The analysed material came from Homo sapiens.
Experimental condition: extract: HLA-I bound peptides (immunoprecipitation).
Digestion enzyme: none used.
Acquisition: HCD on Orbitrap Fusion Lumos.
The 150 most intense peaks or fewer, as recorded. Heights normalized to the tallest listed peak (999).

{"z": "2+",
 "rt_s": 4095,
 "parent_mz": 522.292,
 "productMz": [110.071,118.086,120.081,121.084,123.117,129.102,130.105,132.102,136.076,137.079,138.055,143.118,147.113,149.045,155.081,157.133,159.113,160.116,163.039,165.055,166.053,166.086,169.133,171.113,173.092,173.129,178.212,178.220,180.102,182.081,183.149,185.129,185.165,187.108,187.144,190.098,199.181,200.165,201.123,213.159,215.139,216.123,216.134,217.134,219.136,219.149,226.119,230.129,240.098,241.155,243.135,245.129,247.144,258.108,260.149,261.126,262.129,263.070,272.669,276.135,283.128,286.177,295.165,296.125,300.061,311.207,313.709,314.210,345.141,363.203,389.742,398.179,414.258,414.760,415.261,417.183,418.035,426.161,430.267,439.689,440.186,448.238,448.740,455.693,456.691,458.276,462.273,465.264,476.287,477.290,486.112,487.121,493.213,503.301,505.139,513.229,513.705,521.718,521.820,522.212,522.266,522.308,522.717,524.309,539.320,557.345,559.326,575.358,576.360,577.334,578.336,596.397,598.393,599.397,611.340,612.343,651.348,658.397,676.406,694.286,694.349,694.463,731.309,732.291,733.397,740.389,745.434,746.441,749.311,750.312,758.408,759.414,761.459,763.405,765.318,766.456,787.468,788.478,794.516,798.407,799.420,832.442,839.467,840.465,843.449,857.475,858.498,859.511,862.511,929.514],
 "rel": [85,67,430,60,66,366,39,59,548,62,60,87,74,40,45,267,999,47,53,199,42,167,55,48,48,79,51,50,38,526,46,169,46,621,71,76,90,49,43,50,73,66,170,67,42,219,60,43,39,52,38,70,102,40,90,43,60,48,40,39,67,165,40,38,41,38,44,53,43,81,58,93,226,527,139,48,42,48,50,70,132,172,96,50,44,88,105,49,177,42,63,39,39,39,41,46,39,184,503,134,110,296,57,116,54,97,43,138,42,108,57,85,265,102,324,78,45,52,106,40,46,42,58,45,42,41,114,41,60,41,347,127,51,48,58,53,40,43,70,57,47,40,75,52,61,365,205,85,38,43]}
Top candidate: SVVFSKLTY (very strong, 99%)
Elemental formula: C50H78N10O14 | Backbone bonds with an ion: 6 of 8 | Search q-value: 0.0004 | Species: Homo sapiens | Residues the ladder does not order: S1-V2, K6-L7
Annotated peaks: 159.113 -> a2 | 187.108 -> b2 | 136.076 -> Imm-Y | 182.081 -> y1 | 120.081 -> Imm-F | 857.475 -> y7 | 758.408 -> y6 | 611.340 -> y5 | 476.287 -> int FSKL | 286.177 -> b3 | 759.414 -> y6 isotope | 524.309 -> y4 | 462.273 -> int VFSK | 363.203 -> int FSK | 612.343 -> y5 isotope | 839.467 -> y7-H2O | 283.128 -> y2 | 137.079 -> Imm-Y isotope | 121.084 -> Imm-F isotope | 840.465 -> y7-H2O isotope | 761.459 -> b7 | 430.267 -> int SKLT | 160.116 -> a2 isotope | 477.290 -> int FSKL isotope | 862.511 -> b8